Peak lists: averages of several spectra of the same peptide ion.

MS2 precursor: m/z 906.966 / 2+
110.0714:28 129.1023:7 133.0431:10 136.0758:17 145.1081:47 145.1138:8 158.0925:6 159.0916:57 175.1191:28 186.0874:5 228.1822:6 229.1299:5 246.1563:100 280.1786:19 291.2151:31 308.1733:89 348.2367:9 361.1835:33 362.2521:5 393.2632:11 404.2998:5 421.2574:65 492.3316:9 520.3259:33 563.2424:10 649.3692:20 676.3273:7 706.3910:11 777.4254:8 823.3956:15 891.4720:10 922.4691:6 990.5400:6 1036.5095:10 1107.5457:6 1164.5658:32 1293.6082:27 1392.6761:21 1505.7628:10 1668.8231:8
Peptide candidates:
  [+144.1021]-YIVEGANVFISDDAR (prob. 99%)
Modified residues: an iTRAQ 4-plex tag on the N-terminus | Chemical formula: C78[13C]3H125N20[15N]O26 | Monoisotopic mass: 1811.9176 Da | Explained intensity: 79% | Residues whose order the peaks leave open: S11-D12
Peak annotations: 175.12 y1, 246.16 y2, 361.18 y3, 563.24 y5, 676.33 y6, 823.40 y7, 922.47 y8, 1036.51 y9, 1107.55 y10, 1164.57 y11, 1293.61 y12, 1392.68 y13, 1505.76 y14, 308.17 b1, 421.26 b2, 520.33 b3, 649.37 b4, 706.39 b5, 777.43 b6, 891.47 b7, 990.54 b8, 158.09 y1-NH3, 229.13 y2-NH3, 280.18 a1, 393.26 a2, 492.33 a3, 186.09 int. AN, 136.08 imm. Y, 145.11 cleaved tag

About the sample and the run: Biological source: Plasmodium falciparum. Fragmentation technique: HCD.